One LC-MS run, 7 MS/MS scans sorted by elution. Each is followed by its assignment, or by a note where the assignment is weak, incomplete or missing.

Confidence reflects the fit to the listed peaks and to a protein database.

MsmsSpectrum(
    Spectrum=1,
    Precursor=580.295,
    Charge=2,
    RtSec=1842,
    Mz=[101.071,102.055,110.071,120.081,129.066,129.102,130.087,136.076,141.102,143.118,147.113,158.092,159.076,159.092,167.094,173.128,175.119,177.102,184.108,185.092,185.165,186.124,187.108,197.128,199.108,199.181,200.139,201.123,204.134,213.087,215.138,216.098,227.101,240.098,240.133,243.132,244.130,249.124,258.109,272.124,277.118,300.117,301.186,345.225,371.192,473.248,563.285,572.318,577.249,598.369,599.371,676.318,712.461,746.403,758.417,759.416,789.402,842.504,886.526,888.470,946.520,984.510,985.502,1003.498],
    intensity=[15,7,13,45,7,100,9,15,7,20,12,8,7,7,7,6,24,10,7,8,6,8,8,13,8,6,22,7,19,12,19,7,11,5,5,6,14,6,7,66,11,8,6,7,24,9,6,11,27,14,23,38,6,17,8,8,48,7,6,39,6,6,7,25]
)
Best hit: [Carbamidomethyl]-VDVLVC[Carbamidomethyl]NAGR
Chance of being right: 80%
Alternative assignments: something else (20%)
Observed mass: 1158.575 Da
Marked peaks: {"101.071": "internal-AG-CO", "129.066": "internal-AG", "129.102": "a(1)", "158.092": "y(1)-NH3", "175.119": "y(1)", "244.130": "a(2)", "272.124": "b(2)", "371.192": "b(3)", "577.249": "y(5)", "676.318": "y(6)", "789.402": "y(7)", "888.470": "y(8)", "1003.498": "y(9)"}

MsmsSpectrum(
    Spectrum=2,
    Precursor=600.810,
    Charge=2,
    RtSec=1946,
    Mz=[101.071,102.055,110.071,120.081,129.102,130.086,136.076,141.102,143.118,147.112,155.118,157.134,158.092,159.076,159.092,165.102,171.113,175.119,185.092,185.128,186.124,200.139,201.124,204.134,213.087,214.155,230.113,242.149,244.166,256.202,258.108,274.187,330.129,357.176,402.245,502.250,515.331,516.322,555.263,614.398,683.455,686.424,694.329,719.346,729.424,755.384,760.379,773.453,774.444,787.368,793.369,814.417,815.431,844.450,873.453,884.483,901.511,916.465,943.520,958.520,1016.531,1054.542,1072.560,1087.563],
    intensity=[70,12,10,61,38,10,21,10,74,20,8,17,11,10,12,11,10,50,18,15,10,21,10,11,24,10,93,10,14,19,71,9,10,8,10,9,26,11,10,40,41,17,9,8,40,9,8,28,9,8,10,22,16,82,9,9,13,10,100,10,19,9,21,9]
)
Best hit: [Carbamidomethyl]-AEVDDVIQVR
Chance of being right: 80%
Alternative assignments: AE[Carbamidomethyl]VDDVIQVR (5%); something else (15%)
Same sequence; the site is what is uncertain.
Observed mass: 1199.605 Da
Marked peaks under the best match: {"101.071": "a(1)", "102.055": "immonium E", "158.092": "y(1)-NH3", "175.119": "y(1)", "214.155": "internal-IQ-CO", "230.113": "a(2)", "242.149": "internal-IQ", "258.108": "b(2)", "274.187": "y(2)", "330.129": "internal-VDD", "357.176": "b(3)", "402.245": "y(3)", "515.331": "y(4)", "614.398": "y(5)", "729.424": "y(6)", "844.450": "y(7)", "943.520": "y(8)", "1054.542": "y(9)-H2O", "1072.560": "y(9)"}

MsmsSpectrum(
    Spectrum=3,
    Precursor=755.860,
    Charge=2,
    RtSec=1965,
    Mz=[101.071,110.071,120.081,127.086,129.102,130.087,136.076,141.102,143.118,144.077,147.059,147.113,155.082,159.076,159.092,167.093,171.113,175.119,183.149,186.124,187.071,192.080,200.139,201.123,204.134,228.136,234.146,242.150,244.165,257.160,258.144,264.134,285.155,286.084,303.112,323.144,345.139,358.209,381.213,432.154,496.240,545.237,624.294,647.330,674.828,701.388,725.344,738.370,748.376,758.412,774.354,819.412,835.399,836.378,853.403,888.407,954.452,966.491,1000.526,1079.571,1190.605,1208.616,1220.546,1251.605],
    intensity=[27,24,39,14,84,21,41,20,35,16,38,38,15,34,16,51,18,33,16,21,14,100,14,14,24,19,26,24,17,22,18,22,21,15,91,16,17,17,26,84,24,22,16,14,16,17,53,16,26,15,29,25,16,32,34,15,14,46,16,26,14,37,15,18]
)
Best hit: [Carbamyl]-MQELLQTQDFSK
Chance of being right: 80%
Alternative assignments: something else (20%)
Observed mass: 1509.705 Da
Marked peaks: {"101.071": "immonium Q", "120.081": "immonium F", "129.102": "y(1)-H2O", "130.087": "y(1)-NH3", "147.059": "a(1)", "147.113": "y(1)", "234.146": "y(2)", "286.084": "b(2)-NH3", "303.112": "b(2)", "345.139": "internal-TQD", "381.213": "y(3)", "432.154": "b(3)", "496.240": "y(4)", "545.237": "b(4)", "624.294": "y(5)", "725.344": "y(6)", "835.399": "y(7)-H2O", "836.378": "y(7)-NH3", "853.403": "y(7)", "966.491": "y(8)", "1079.571": "y(9)", "1190.605": "y(10)-H2O", "1208.616": "y(10)"}

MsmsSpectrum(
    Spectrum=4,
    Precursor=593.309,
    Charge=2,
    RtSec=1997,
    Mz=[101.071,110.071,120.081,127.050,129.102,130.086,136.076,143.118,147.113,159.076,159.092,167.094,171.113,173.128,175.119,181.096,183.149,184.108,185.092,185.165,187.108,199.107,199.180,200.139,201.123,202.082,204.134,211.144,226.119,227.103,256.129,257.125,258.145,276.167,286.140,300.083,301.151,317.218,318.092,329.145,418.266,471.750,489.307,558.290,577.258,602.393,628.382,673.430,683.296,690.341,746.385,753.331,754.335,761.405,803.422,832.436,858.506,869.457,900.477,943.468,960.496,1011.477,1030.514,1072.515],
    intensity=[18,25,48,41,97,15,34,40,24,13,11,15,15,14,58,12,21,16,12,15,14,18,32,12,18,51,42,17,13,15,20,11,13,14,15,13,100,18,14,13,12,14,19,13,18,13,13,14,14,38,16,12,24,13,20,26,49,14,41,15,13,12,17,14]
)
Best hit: IGDPLLED[Carbamidomethyl]TR
Chance of being right: 40%
Alternative assignments: IGDPLLE[Carbamidomethyl]DTR (35%); something else (25%)
Same sequence; the site is what is uncertain.
Observed mass: 1184.603 Da
Marked peaks under the best match: {"143.118": "a(2)", "171.113": "b(2)", "175.119": "y(1)", "258.145": "a(3)", "276.167": "y(2)", "286.140": "b(3)", "577.258": "y(4)", "690.341": "y(5)", "803.422": "y(6)", "900.477": "y(7)"}

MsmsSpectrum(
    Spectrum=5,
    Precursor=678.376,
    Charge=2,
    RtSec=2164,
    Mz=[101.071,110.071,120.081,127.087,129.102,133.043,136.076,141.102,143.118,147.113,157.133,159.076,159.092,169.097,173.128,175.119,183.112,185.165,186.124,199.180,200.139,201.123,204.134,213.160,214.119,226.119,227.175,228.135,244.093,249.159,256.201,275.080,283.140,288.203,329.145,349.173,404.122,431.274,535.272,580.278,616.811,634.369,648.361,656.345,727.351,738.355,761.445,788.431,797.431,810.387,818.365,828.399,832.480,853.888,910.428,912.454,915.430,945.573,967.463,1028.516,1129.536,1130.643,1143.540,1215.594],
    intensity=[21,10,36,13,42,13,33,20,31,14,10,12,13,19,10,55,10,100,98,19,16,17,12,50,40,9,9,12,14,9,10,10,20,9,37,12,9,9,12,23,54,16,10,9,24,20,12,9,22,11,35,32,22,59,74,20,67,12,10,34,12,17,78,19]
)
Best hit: [Carbamidomethyl]-APGQLALLSVSDK
Chance of being right: 40%
Alternative assignments: something else (60%)
Observed mass: 1354.737 Da
Marked peaks: {"101.071": "a(1)", "129.102": "y(1)-H2O", "147.113": "y(1)", "226.119": "b(2)", "283.140": "b(3)", "349.173": "y(3)", "535.272": "y(5)", "648.361": "y(6)", "761.445": "y(7)", "832.480": "y(8)", "945.573": "y(9)", "1130.643": "y(11)"}

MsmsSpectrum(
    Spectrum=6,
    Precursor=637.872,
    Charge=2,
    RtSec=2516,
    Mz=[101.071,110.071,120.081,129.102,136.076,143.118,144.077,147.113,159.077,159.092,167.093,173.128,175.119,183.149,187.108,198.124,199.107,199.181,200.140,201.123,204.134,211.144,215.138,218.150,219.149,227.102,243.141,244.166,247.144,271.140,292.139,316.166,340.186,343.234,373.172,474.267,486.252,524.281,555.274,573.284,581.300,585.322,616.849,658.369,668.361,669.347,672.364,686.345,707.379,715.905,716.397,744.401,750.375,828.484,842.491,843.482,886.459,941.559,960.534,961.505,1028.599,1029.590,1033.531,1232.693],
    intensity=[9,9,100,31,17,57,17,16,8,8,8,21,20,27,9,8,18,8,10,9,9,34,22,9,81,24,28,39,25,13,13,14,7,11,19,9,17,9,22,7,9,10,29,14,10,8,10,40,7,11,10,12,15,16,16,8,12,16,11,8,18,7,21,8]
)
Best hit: FVSISD[Carbamidomethyl]LLVPK
Chance of being right: 70%
Alternative assignments: something else (30%)
Observed mass: 1273.729 Da
Marked peaks: {"120.081": "immonium F", "129.102": "y(1)-H2O", "147.113": "y(1)", "219.149": "a(2)", "244.166": "y(2)", "247.144": "b(2)", "316.166": "b(3)-H2O", "343.234": "y(3)", "373.172": "internal-ISD[Carbamidomethyl]", "828.484": "y(7)", "941.559": "y(8)", "1028.599": "y(9)"}

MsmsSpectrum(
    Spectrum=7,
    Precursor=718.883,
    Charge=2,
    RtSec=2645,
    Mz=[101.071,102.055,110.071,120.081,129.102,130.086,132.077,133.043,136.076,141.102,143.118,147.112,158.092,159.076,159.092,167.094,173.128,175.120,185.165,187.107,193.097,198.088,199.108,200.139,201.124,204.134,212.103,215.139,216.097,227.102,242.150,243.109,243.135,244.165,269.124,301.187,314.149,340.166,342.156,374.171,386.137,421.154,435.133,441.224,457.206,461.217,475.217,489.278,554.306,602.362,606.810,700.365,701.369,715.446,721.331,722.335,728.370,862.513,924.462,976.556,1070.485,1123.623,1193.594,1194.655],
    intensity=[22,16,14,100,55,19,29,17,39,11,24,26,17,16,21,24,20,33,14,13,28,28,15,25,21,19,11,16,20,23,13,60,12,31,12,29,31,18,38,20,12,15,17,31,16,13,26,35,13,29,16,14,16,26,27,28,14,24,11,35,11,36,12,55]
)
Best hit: [Carbamidomethyl]-GQAFNFLLSLNR
Chance of being right: 75%
Alternative assignments: something else (25%)
Observed mass: 1435.751 Da
Marked peaks: {"101.071": "immonium Q", "120.081": "immonium F", "158.092": "y(1)-NH3", "175.120": "y(1)", "243.109": "b(2)", "314.149": "b(3)", "461.217": "b(4)", "489.278": "y(4)", "602.362": "y(5)", "715.446": "y(6)", "722.335": "b(6)", "862.513": "y(7)", "976.556": "y(8)", "1123.623": "y(9)", "1194.655": "y(10)"}

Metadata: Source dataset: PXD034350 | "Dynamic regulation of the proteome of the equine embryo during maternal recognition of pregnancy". The sample under study is from Equus caballus. Protein digestion was performed with trypsin. The measurements used Q Exactive HF as the mass spectrometer and HCD for fragmentation.